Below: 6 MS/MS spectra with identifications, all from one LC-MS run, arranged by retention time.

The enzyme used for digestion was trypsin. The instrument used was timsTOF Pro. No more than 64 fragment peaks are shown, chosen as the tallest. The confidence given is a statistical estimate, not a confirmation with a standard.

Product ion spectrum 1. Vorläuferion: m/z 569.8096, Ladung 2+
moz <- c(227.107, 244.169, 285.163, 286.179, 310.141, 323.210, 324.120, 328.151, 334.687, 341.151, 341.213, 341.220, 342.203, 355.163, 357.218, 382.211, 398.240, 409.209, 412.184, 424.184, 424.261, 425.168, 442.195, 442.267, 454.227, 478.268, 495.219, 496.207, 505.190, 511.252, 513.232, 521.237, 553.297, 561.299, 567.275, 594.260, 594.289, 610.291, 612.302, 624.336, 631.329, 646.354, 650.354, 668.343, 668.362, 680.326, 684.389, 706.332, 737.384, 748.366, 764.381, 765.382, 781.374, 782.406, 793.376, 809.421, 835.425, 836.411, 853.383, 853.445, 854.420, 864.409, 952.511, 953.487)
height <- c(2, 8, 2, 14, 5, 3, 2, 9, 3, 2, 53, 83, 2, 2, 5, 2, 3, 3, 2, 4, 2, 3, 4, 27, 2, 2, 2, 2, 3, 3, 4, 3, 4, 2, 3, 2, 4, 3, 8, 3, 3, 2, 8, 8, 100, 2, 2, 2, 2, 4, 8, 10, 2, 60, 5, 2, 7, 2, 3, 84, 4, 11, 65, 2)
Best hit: SVVANPETPPK 0.99
Peak labels:
244.17: y2
286.18: b3
310.14: internal PET-H2O
323.21: y3-H2O
328.15: internal PET
334.69: y6^2+
341.22: y3
357.22: b4
382.21: internal VANP
412.18: internal ANPE
424.26: y4-H2O
442.20: internal NPET
442.27: y4
454.23: b5-NH3
553.30: y5-H2O
561.30: p-NH3^2+
650.35: y6-H2O
668.36: y6
680.33: b7-NH3
764.38: y7-H2O
765.38: y7-NH3
781.37: b8-NH3
782.41: y7
835.43: y8-H2O
836.41: y8-NH3
853.45: y8
952.51: y9

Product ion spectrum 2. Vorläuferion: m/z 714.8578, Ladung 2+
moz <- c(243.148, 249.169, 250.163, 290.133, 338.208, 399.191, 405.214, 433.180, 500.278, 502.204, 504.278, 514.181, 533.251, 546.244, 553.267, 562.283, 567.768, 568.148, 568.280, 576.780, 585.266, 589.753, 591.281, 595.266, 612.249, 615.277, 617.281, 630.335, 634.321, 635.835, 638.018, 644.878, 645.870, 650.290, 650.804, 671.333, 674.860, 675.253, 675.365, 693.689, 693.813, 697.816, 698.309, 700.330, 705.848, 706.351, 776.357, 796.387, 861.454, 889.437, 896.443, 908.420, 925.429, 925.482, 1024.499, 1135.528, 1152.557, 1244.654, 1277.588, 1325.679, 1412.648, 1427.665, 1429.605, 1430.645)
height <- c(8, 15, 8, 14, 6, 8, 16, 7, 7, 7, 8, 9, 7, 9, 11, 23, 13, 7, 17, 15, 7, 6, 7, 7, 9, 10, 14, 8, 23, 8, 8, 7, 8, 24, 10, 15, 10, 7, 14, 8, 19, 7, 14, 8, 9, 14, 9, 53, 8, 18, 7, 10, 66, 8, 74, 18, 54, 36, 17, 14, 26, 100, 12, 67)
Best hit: LYQVEYANEATK 0.90
Peak labels:
405.21: b3
504.28: b4
562.28: y5
567.77: y10-H2O^2+
576.78: y10^2+
705.85: p-H2O^2+
706.35: p-NH3^2+
796.39: b6
925.43: y8
1024.50: y9
1135.53: y10-NH3
1152.56: y10

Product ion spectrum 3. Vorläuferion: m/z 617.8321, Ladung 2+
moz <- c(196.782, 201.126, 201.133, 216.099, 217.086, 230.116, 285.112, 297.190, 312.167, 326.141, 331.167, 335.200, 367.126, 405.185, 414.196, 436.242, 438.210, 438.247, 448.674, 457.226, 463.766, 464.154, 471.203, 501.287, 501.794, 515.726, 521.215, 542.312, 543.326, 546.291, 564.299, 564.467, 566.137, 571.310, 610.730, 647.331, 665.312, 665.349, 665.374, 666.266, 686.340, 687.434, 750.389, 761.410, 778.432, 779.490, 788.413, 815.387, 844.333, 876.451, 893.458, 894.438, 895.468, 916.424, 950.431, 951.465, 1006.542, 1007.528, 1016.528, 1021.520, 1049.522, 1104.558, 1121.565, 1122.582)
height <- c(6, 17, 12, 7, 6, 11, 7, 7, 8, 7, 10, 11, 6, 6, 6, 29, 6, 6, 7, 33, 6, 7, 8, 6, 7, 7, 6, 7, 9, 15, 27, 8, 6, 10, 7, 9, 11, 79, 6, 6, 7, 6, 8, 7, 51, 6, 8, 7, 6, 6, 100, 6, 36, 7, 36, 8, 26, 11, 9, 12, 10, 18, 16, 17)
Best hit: LDIDITQTTSK 0.99
Peak labels:
201.13: a2
230.12: internal TQ
436.24: y4
457.23: b4
546.29: y5-H2O
564.30: y5
647.33: y6-H2O
665.35: y6
761.41: y7-NH3
778.43: y7
893.46: y8
1006.54: y9
1104.56: y10-NH3
1121.57: y10

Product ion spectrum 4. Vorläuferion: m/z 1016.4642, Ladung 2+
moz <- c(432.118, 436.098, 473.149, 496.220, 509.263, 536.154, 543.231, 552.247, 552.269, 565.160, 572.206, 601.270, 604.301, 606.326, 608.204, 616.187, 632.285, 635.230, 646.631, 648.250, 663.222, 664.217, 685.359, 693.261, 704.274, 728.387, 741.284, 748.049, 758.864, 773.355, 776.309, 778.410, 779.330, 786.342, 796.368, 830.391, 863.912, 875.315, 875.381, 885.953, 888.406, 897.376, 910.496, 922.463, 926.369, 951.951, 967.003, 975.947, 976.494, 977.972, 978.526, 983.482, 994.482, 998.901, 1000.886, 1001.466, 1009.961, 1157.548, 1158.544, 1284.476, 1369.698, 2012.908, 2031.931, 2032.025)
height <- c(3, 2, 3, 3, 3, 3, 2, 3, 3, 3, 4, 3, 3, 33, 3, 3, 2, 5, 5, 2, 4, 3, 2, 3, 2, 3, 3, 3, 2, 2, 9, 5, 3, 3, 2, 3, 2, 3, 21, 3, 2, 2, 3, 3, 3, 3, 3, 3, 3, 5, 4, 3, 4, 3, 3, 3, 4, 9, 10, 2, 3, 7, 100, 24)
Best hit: GADC(cam)C(cam)VLVYDTTAPNTFK 0.90
Peak labels:
436.10: internal DC(cam)C(cam)
606.33: y5
635.23: a6
663.22: b6
685.36: y12^2+
776.31: b7
778.41: y7
875.38: b8
994.48: y9
1157.55: y10
1158.54: y10 isotope
1369.70: y12

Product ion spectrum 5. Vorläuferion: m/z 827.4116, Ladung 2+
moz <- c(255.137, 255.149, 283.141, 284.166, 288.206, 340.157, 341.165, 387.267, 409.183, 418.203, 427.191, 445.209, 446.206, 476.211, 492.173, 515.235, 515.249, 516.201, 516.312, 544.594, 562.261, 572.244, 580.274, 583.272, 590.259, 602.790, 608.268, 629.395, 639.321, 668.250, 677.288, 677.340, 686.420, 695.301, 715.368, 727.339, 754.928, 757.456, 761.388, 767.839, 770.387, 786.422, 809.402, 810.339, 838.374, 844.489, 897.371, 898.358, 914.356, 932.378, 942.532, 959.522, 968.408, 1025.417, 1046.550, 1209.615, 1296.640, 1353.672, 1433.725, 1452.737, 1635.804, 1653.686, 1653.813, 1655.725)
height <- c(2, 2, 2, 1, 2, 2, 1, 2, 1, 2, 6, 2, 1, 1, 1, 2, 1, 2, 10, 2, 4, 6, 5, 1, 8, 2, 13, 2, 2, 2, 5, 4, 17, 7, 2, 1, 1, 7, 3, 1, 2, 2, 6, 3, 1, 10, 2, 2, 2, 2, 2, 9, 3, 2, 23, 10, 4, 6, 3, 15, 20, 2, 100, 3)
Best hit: GGSVGSYSDSAGIEVIR 0.99
Peak labels:
283.14: b4-H2O
288.21: y2
340.16: b5-H2O
387.27: y3
427.19: b6-H2O
445.21: b6
516.31: y4
580.27: a7
590.26: b7-H2O
608.27: b7
629.40: y5
677.29: b8-H2O
677.34: y13^2+
686.42: y6
695.30: b8
757.46: y7
761.39: y15-H2O^2+
770.39: y15^2+
810.34: b9
844.49: y8
897.37: b10
959.52: y9
968.41: b11
1025.42: b12
1046.55: y10
1209.62: y11
1296.64: y12
1353.67: y13
1452.74: y14
1653.81: p

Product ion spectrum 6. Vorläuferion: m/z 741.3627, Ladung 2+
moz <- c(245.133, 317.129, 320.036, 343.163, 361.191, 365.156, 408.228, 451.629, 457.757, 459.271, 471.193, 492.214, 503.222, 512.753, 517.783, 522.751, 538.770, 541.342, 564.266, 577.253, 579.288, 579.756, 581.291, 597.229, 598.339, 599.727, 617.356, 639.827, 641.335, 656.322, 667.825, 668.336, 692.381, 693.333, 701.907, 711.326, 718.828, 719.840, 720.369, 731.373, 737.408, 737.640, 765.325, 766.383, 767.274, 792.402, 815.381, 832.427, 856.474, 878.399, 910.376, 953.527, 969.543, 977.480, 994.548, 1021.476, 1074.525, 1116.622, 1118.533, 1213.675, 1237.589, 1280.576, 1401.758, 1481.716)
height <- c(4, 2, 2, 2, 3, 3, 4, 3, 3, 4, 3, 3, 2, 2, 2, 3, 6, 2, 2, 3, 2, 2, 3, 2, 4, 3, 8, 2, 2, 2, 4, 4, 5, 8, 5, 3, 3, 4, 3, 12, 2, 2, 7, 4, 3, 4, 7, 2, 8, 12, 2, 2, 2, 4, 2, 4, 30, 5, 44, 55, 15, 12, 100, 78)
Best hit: FPYPVLDC(cam)SVER 0.90
Peak labels:
245.13: b2
667.83: y11^2+
765.33: y6
832.43: b7
878.40: y7
977.48: y8
1074.53: y9
1237.59: y10
1481.72: p